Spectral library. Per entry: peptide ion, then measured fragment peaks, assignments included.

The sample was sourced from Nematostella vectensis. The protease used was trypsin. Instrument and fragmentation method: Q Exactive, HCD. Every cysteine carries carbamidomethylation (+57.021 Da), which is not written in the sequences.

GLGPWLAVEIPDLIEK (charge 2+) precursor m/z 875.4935
* 129.1024 -> 283 [y1-H2O]
* 130.0861 -> 53 [y1-NH3]
* 136.0757 -> 253
* 143.1175 -> 59 [a2]
* 147.1125 -> 156 [y1]
* 155.0816 -> 240 [internal GP]
* 159.0914 -> 329 [imm W]
* 171.1127 -> 129 [b2]
* 175.1195 -> 141
* 179.0478 -> 70
* 201.1239 -> 62 [internal VE-CO]
* 211.1436 -> 59 [internal IP]
* 213.0865 -> 84 [internal PD]
* 215.1387 -> 58 [internal EI-CO]
* 228.1345 -> 74 [b3]
* 229.1182 -> 65 [internal VE]
* 243.1335 -> 75 [internal EI]
* 253.0181 -> 57
* 254.1496 -> 216
* 256.1441 -> 224 [internal PW-CO]
* 258.1446 -> 158 [y2-H2O]
* 276.1558 -> 74 [y2]
* 284.1400 -> 281 [internal PW]
* 301.1652 -> 53
* 313.1649 -> 54
* 326.1711 -> 184 [internal IPD]
* 341.1602 -> 328 [internal GPW]
* 389.2378 -> 133 [y3]
* 397.2211 -> 186 [internal PWL]
* 426.2496 -> 175
* 439.2538 -> 137 [internal VEIP]
* 454.2453 -> 166 [internal LGPW]
* 468.2590 -> 66 [internal PWLA]
* 483.2732 -> 162 [a5]
* 502.3225 -> 209 [y4]
* 511.2670 -> 182 [b5]
* 525.2817 -> 78
* 530.2568 -> 53
* 568.2987 -> 168 [internal PDLIE]
* 579.3337 -> 67
* 596.3566 -> 323 [a6]
* 606.3385 -> 66 [b6-H2O]
* 624.3509 -> 224 [b6]
* 667.3749 -> 76
* 677.3763 -> 147 [b7-H2O]
* 695.3893 -> 69 [b7]
* 714.4034 -> 883 [y6]
* 738.4036 -> 55
* 768.9482 -> 172
* 803.8882 -> 282
* 810.4358 -> 57
* 827.4885 -> 277 [y7]
* 851.4920 -> 53
* 907.4971 -> 294
* 956.5295 -> 477 [y8]
* 1055.5974 -> 546 [y9]
* 1077.5154 -> 63
* 1078.4984 -> 70
* 1126.6351 -> 999 [y10]
* 1239.7186 -> 320 [y11]
* 1353.6390 -> 55
* 1354.6185 -> 56
* 1447.6327 -> 70
* 1522.8191 -> 54
Posterior probability: 99%

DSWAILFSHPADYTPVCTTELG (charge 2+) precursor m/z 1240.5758
* 185.0915 -> 134
* 197.1287 -> 222 [internal PV]
* 200.1395 -> 94
* 217.1182 -> 262
* 228.1345 -> 113
* 231.0977 -> 200 [internal TE]
* 262.0862 -> 161 [internal CT]
* 274.1202 -> 114 [internal SW]
* 314.1342 -> 162
* 327.1099 -> 177
* 345.1217 -> 150
* 345.1582 -> 99 [internal SWA]
* 357.1591 -> 347 [internal PVC]
* 369.2125 -> 105
* 371.1352 -> 145 [b3-H2O]
* 389.1425 -> 191 [b3]
* 458.2104 -> 111 [internal TPVC]
* 460.1816 -> 452 [b4]
* 474.1645 -> 147
* 492.1736 -> 167 [internal CTTE]
* 523.2343 -> 171
* 541.2407 -> 155
* 573.2661 -> 268 [b5]
* 605.2605 -> 119
* 670.2838 -> 226
* 680.2926 -> 93 [y6]
* 686.3503 -> 161 [b6]
* 688.2957 -> 267 [internal PVCTTE]
* 718.3054 -> 94
* 719.3089 -> 95
* 745.2939 -> 161
* 746.3038 -> 261
* 747.2959 -> 219
* 762.3246 -> 115
* 763.3272 -> 137
* 764.3232 -> 196
* 801.3768 -> 174
* 817.3477 -> 114
* 818.3407 -> 128
* 833.4027 -> 128
* 834.3756 -> 95
* 835.3669 -> 114
* 842.3935 -> 98 [b15-H2O(2+)]
* 876.4105 -> 315 [y8]
* 926.0026 -> 98
* 995.3991 -> 106
* 996.3989 -> 106
* 1039.4946 -> 231 [b9-H2O]
* 1057.5150 -> 225 [b9]
* 1108.4808 -> 94
* 1109.4805 -> 123
* 1214.6044 -> 132
* 1225.6204 -> 96 [b11]
* 1252.7328 -> 330
* 1340.6261 -> 202 [b12]
* 1341.6624 -> 136
* 1503.6935 -> 295 [b13]
* 1554.8127 -> 122
* 1555.8400 -> 95
* 1560.7203 -> 206 [y14]
* 1586.7275 -> 422 [b14-H2O]
* 1604.7405 -> 999 [b14]
* 1800.8654 -> 500 [b16]
* 1960.8938 -> 112 [b17]
Posterior probability: 99%